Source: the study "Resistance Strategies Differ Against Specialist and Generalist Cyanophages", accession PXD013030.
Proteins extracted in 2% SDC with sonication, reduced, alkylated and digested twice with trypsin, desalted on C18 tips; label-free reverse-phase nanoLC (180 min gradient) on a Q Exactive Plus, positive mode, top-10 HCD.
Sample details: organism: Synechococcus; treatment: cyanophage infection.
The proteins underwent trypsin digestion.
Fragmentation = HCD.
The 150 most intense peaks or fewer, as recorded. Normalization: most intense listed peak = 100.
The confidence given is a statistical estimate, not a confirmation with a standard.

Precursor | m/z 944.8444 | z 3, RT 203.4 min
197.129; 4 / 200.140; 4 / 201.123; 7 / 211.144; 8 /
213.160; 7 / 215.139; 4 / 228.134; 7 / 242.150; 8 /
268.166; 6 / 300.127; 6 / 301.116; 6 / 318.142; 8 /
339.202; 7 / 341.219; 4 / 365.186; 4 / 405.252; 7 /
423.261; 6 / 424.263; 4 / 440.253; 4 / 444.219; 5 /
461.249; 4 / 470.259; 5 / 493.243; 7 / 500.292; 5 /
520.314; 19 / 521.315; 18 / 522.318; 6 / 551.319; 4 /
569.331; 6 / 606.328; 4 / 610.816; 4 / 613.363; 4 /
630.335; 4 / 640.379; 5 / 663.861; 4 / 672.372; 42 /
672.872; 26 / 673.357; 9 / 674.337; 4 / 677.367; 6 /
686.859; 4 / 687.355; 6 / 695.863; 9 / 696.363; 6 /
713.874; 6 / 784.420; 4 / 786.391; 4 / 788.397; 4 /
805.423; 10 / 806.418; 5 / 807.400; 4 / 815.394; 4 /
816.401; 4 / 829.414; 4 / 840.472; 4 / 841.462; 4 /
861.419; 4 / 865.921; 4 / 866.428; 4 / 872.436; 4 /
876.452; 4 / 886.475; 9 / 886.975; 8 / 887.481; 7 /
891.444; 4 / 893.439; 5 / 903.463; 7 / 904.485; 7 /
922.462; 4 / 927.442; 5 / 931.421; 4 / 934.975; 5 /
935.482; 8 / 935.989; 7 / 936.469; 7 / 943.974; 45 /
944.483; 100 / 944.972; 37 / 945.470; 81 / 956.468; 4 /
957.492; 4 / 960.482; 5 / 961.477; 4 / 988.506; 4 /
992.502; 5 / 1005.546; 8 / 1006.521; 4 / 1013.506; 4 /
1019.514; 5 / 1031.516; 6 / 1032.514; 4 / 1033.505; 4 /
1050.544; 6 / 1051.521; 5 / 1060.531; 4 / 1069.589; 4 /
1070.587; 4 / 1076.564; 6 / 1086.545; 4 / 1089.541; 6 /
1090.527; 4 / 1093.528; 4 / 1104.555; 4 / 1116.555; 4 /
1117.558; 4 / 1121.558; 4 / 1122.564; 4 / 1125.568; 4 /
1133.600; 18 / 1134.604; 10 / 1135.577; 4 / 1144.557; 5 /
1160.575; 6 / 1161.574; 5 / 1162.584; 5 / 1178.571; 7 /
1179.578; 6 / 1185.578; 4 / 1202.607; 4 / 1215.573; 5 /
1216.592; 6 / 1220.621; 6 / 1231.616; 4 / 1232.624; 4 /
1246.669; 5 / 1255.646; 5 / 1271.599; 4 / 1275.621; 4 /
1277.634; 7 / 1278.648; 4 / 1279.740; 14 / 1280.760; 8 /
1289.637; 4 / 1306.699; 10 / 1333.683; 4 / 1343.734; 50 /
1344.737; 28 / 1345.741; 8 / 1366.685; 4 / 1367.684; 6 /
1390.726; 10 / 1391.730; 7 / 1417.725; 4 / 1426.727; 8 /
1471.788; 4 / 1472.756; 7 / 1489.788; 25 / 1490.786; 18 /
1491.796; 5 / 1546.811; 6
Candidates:
1) VLN(deam)GLKETYNSLGVPIGATVQAIQAM(ox)K: 0.80
2) VLNGLKETYN(deam)SLGVPIGATVQAIQAM(ox)K: 0.15
Peak labels, assuming the first: 213.160 [b2] | 242.150 [internal IGA] | 268.166 [internal PIG] | 339.202 [internal PIGA] | 365.186 [y3] | 440.253 [internal PIGAT] | 493.243 [y4] | 606.328 [y5] | 610.816 [b11^2+] | 613.363 [y6-CH4SO] | 663.861 [y13-NH3^2+] | 672.372 [y13^2+] | 672.872 [y13^2+ 13C] | 677.367 [y6] | 686.859 [b13-H2O^2+] | 687.355 [b13-NH3^2+] | 695.863 [b13^2+] | 696.363 [b13^2+ 13C] | 788.397 [y7-NH3] | 805.423 [y7] | 841.462 [b16-H2O^2+] | 904.485 [y8] | 988.506 [y9-NH3] | 1005.546 [y9] | 1069.589 [b21-H2O^2+] | 1076.564 [y10] | 1116.555 [b10-NH3] | 1117.558 [b10-NH3 13C] | 1133.600 [b10] | 1134.604 [b10 13C] | 1202.607 [b11-H2O] | 1220.621 [b11] | 1246.669 [y12] | 1279.740 [y13-CH4SO] | 1333.683 [b12] | 1343.734 [y13] | 1344.737 [y13 13C] | 1345.741 [y13 13C2] | 1390.726 [b13] | 1391.730 [b13 13C] | 1471.788 [b14-H2O] | 1472.756 [b14-NH3] | 1489.788 [b14] | 1490.786 [b14 13C] | 1491.796 [b14 13C2]